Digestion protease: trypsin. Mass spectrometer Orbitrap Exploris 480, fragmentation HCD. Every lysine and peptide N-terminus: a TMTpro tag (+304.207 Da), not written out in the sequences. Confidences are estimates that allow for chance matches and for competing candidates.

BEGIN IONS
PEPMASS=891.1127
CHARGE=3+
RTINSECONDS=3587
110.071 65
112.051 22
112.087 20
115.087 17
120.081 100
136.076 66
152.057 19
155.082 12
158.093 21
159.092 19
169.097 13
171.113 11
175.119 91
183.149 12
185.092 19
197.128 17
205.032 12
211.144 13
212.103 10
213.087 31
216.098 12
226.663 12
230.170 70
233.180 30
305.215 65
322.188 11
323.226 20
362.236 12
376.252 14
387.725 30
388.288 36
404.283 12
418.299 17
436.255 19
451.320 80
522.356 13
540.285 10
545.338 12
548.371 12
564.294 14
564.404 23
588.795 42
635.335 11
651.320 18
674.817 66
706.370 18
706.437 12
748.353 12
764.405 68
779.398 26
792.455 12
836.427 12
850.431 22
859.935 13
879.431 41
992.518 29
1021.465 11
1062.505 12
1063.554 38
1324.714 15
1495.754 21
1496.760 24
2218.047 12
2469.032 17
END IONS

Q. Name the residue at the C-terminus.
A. R, arginine.

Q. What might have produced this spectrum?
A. RTPDGTEN[+0.9840]GDFLALDLGGTNFR
Est. probability: 98%
Lower-ranked matches: none

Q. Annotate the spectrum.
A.
| m/z | ion |
|---|---|
| 112.087 | immonium R-NH3 |
| 120.081 | immonium F |
| 158.093 | y1-NH3 |
| 175.119 | y1 |
| 216.098 | int. GGT |
| 305.215 | intact tag |
| 322.188 | y2 |
| 387.725 | b4++ |
| 545.338 | b2-NH3 |
| 588.795 | b8++ |
| 651.320 | y6 |
| 674.817 | b10++ |
| 748.353 | b11++ |
| 764.405 | y7 |
| 879.431 | y8 |
| 992.518 | y9 |
| 1063.554 | y10 |
| 1495.754 | y14 |
| 1496.760 | y14 13C |

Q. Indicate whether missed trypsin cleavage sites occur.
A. 1 left uncut: after R1.

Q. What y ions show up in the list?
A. y1, y2, y6, y7, y8, y9, y10 and y14.

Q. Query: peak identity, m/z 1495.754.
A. The ion y14 gives the peak at m/z 1495.754; it corresponds to the last 14 residues (GDFLALDLGGTNFR), charge 1+.

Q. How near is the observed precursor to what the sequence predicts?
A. From the calculated m/z, 891.1143, an error of -1.8 ppm follows.